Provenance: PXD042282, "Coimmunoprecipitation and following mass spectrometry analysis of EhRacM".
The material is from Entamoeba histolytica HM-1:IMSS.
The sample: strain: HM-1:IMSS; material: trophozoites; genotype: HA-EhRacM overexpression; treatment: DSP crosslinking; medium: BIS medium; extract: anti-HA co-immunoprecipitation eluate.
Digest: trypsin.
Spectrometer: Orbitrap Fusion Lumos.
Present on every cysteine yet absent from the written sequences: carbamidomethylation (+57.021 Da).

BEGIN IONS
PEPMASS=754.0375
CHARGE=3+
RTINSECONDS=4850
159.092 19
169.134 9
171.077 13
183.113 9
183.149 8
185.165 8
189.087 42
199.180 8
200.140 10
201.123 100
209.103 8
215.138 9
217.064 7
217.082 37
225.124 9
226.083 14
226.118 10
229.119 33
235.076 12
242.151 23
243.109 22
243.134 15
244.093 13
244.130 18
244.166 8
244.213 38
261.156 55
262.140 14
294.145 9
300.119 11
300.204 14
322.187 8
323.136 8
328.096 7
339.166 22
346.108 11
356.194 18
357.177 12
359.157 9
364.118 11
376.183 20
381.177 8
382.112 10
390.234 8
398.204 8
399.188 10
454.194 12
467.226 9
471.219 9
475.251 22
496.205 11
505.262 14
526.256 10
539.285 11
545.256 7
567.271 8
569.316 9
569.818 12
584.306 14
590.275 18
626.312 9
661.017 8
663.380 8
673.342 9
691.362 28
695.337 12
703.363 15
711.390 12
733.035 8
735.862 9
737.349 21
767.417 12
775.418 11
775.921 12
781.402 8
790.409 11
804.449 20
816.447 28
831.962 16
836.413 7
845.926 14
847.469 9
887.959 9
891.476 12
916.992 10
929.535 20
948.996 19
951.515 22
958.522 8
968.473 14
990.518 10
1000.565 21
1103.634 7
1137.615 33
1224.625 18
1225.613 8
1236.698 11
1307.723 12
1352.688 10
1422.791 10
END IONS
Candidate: SEM(+15.99)SM(+15.99)LQNAVHAIIIDVDNK (prob. 0.99)
Mods: oxidation on M3 and oxidation on M5
Molecular formula: C94H158N26O34S2
Error: +1.4 ppm
Matched intensity: 36%
Bond coverage: 16 of 19
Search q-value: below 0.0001
Taxon: Entamoeba histolytica
Measured neutral mass: 2259.091 Da
Order not shown by the fragments: S1-E2, S4-M5, N19-K20
Peak labels: {"y2": 261.156, "a2": 189.087, "b2": 217.082, "y10": 1137.615, "y7": 816.447, "y4": 475.251, "y9": 1000.565, "y8": 929.535, "y3": 376.183, "y17++": 948.996, "y5": 590.275, "y2-NH3": 244.130, "int(LQN)": 356.194, "y15++": 831.962, "y6": 703.363, "y14++ isotope": 775.921, "y13++": 711.390, "y12": 1307.723, "y10++ isotope": 569.818, "b3-H2O": 346.108, "b3": 364.118, "y14++": 775.418, "b3-CH4SO": 300.119, "y11": 1236.698, "y17-CH4SO++": 916.992, "int(M(+15.99)SM(+15.99))": 382.112, "y3-NH3": 359.157, "y10++": 569.316, "int(HAI)": 322.187}